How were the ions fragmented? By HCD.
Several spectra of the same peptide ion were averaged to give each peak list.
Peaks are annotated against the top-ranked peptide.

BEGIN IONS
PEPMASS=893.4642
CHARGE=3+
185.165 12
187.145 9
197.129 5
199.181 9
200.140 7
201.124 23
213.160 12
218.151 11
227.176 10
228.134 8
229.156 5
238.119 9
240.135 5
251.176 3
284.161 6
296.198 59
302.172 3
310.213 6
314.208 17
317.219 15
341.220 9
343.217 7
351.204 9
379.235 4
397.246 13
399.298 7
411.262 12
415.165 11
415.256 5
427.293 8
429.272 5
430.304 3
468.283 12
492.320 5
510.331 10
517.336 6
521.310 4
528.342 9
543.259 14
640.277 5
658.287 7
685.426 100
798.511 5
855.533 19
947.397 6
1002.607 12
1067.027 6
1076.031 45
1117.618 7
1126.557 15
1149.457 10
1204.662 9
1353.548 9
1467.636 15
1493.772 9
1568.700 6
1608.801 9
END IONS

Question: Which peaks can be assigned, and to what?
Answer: y2 +AK 218.151, y3 +V 317.219, y4 +I 430.304, y5 +S 517.336, y7 +PA 685.426, y7++ 343.217, y8 +I 798.511, y9 +G 855.533, y10 +F 1002.607, y12 +SD 1204.662, y15 +GTM 1493.772, y16 +D 1608.801, y21++ 1076.031, y22++ +T 1126.557, b2 +VT 201.124, b3 +L 314.208, b4 +L 427.293, b5 +T 528.342, y2-H2O 200.140, y21-H2O++ 1067.027, b3-H2O 296.198, b5-H2O 510.331, a4 399.298, int(IV-CO) 185.165, int(LL-CO) 199.181, int(IV) 213.160, int(LL) 227.176, int(PGME) 415.165, int(TLLT) 429.272, int(PASIV) 468.283, int(PGMEK) 543.259, int(PGMEKD) 658.287

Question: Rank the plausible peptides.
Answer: VTLLTPGMEKDGTMSDFGIPASIVAK
P(correct): 99%